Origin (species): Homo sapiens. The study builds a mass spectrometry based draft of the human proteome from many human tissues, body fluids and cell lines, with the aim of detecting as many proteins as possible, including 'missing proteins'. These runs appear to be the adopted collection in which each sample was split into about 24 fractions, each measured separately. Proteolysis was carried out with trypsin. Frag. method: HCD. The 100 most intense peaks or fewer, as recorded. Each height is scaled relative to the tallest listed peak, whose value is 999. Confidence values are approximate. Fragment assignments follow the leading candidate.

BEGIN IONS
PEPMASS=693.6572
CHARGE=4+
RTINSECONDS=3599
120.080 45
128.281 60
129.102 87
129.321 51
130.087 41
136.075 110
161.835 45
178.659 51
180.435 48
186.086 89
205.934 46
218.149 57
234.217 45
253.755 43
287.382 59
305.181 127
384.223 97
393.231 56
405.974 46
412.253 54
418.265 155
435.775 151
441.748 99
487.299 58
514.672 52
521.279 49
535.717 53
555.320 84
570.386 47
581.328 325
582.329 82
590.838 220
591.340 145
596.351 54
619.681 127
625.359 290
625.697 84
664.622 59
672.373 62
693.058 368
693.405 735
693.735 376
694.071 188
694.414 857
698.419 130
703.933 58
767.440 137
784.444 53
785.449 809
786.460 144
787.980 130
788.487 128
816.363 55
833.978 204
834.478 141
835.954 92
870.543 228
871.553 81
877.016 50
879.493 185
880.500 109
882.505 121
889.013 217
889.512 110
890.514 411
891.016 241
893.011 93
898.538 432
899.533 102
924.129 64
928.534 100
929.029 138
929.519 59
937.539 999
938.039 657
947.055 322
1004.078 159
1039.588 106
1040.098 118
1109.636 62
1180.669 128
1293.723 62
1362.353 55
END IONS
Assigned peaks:
* 218.149 = y2
* 305.181 = y3
* 418.265 = y4
* 581.328 = y5
* 879.493 = y8
* 787.980 = y14²⁺
* 889.013 = y16²⁺
* 937.539 = y17²⁺
* 625.359 = y17³⁺
* 698.419 = b6
* 785.449 = b7
* 393.231 = b7²⁺
* 898.538 = b8
* 784.444 = b14²⁺
* 833.978 = b15²⁺
* 890.514 = b16²⁺
* 947.055 = b17²⁺
* 1004.078 = b18²⁺
* 1039.588 = b19²⁺
* 129.102 = y1-H2O
* 130.087 = y1-NH3
* 928.534 = y17-H2O²⁺
* 929.029 = y17-NH3²⁺
* 767.440 = b7-H2O
* 384.223 = b7-H2O²⁺
* 870.543 = a8
* 186.086 = internal-NA
* 412.253 = internal-LLNA
* 136.075 = Y immonium
* 582.329 = y5 M+1
* 625.697 = y17³⁺ M+1
* 788.487 = y14²⁺ M+1
* 834.478 = b15²⁺ M+1
* 871.553 = a8 M+1
* 880.500 = y8 M+1
* 889.512 = y16²⁺ M+1
* 891.016 = b16²⁺ M+1
* 899.533 = b8 M+1
* 938.039 = y17²⁺ M+1
* 1040.098 = b19²⁺ M+1
Likeliest peptide: ISRLLDSLPSDTRLVLLNAIYLSAK, high, 99%
Cleavages seen: 15 of 24; Source protein: Plasma protease C1 inhibitor (SERPING1, P05155); Species: Homo sapiens